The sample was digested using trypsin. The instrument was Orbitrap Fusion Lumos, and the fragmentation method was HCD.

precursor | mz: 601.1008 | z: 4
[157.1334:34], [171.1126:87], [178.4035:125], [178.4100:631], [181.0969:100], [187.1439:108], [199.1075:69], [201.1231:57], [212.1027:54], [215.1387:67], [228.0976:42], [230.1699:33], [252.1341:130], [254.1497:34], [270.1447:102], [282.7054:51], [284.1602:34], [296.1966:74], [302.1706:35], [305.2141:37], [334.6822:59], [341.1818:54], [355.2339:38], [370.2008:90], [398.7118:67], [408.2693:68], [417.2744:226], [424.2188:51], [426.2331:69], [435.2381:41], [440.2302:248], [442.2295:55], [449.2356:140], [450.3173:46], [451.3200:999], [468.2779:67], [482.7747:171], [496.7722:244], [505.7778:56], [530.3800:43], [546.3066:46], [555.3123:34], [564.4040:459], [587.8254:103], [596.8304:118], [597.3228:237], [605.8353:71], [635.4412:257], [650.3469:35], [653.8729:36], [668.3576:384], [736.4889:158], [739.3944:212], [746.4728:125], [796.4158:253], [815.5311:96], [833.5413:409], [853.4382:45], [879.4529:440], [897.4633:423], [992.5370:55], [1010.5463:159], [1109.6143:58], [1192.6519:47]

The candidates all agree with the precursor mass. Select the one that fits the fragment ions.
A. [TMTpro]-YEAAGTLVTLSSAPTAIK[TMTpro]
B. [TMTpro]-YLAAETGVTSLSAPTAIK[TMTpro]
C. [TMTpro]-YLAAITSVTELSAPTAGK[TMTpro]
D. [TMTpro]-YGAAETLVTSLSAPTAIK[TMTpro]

Best fit: A

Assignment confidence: 0.99
Peaks accounted for:
451.3200  y1
564.4040  y2
282.7054  y2++
635.4412  y3
736.4889  y4
833.5413  y5
417.2744  y5++
468.2779  b1
597.3228  b2
668.3576  b3
739.3944  b4
796.4158  b5
897.4633  b6
1010.5463  b7
1109.6143  b8
815.5311  y5-H2O
408.2693  y5-H2O++
650.3469  b3-H2O
879.4529  b6-H2O
992.5370  b7-H2O
1192.6519  b9-H2O
171.1126  internal PT-CO
181.0969  internal PT-H2O
187.1439  internal TL-CO
199.1075  internal PT
201.1231  internal VT
215.1387  internal TL
252.1341  internal APT-H2O
270.1447  internal APT
284.1602  internal TLS-H2O
302.1706  internal TLS
341.1818  internal APTA
305.2141  whole tag